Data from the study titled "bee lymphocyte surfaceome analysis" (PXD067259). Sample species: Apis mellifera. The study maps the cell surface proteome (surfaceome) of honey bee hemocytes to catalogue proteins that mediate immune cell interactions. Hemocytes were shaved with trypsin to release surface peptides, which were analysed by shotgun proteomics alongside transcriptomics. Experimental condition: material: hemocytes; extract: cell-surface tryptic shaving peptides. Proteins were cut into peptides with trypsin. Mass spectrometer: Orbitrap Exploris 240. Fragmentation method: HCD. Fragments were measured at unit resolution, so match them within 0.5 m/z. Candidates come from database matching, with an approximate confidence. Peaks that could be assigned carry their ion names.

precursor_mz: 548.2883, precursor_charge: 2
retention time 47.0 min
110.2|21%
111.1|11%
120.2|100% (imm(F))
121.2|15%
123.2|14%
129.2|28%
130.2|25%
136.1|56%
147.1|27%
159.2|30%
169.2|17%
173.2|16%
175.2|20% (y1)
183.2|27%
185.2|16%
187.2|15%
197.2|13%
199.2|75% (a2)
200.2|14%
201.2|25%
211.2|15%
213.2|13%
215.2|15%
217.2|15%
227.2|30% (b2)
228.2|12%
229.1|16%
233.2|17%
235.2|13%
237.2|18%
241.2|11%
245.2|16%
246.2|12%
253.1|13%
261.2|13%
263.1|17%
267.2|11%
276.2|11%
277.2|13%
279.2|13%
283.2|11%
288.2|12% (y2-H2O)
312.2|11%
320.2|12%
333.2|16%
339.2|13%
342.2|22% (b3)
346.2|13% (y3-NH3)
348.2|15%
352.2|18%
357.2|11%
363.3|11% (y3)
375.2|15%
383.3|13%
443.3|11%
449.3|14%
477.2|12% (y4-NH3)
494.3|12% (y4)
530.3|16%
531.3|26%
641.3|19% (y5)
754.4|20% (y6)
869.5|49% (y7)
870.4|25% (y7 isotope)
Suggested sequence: LIDIFMGMR
Match probability: 0.99
Lower-ranked matches: none close
Elemental formula: C49H82N12O12S2; Explained intensity: 34%; Bonds covered: 6 of 8; Source protein: Phenoloxidase subunit A3 (406155, A0A8U1BYZ9); Position in protein: 96-104; Species: Apis mellifera